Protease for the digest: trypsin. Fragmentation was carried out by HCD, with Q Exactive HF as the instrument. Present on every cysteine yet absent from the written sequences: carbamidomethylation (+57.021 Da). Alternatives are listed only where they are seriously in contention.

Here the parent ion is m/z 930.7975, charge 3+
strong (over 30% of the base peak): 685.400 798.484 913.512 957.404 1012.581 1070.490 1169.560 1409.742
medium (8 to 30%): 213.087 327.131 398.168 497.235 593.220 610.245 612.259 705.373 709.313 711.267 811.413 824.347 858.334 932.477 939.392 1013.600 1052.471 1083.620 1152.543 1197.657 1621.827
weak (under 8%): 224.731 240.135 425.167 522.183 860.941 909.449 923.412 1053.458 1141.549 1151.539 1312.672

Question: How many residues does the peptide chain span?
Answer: 27 residues long.

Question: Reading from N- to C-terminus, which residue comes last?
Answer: Arginine, written R.

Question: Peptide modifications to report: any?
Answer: No, nothing to report.

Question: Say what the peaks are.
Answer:
| m/z | ion |
|---|---|
| 685.400 | y7+ |
| 913.512 | y9+ |
| 957.404 | b9+ |
| 1169.560 | b11+ |
| 798.484 | y8+ |
| 1070.490 | b10+ |
| 1012.581 | y10+ |
| 1409.742 | y14+ |
| 858.334 | b8+ |
| 1621.827 | y16+ |
| 213.087 | internal PD |
| 610.245 | internal PDPDNA |
| 398.168 | internal PDNA |
| 811.413 | y16++ |
| 1083.620 | y11+ |
| 1197.657 | y12+ |
| 327.131 | internal PDN |
| 705.373 | y14++ |
| 711.267 | b7+ |
| 497.235 | internal PDNAV |
| 1052.471 | b10-H2O+ |
| 612.259 | internal PDNAVD |
| 939.392 | b9-H2O+ |
| 1152.543 | b11-NH3+ |
| 1053.458 | b10-NH3+ |
| 1312.672 | y13+ |
| 860.941 | y17++ |
| 425.167 | internal PDPD |
| 240.135 | internal PAA |
| 1151.539 | b11-H2O+ |

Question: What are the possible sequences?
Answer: GHGTENDFVIVPDPDNAVDLPAATVAR
Estimated probability: 0.99

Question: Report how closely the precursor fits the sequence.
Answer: The calculated m/z comes out at 930.7946, for an error of +3.1 ppm.